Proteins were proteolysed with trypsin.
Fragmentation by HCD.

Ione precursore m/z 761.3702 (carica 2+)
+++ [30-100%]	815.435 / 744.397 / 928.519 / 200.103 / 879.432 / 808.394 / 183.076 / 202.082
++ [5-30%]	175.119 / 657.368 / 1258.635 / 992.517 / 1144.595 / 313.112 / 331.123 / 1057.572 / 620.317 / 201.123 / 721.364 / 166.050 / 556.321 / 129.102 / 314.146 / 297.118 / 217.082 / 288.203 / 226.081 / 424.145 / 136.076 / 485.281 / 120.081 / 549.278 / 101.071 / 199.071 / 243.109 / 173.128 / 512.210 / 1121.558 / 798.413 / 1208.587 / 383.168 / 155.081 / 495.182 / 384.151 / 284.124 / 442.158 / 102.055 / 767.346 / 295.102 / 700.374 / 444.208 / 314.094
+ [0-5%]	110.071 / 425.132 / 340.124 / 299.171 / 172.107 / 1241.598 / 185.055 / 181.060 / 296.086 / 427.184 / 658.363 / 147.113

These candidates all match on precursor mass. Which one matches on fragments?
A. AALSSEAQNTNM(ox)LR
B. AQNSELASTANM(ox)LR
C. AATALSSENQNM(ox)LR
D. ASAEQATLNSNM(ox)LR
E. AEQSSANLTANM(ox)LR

Best fit: B

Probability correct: 99%
Annotated peaks:
815.44 → y8-CH4SO
744.40 → y7-CH4SO
928.52 → y9-CH4SO
200.10 → b2
879.43 → y8
808.39 → y7
183.08 → b2-NH3
175.12 → y1
657.37 → y6-CH4SO
1258.64 → y12-CH4SO
992.52 → y9
1144.60 → y11-CH4SO
313.11 → int NSE-H2O
331.12 → int NSE
620.32 → y5
721.36 → y6
556.32 → y5-CH4SO
314.15 → b3
297.12 → b3-NH3
288.20 → y2
485.28 → y4-CH4SO
549.28 → y4
101.07 → Imm-Q
512.21 → b5-H2O
1121.56 → y10
1208.59 → y11
383.17 → b4-H2O
384.15 → b4-NH3
102.06 → Imm-E
444.21 → int NSEL
172.11 → a2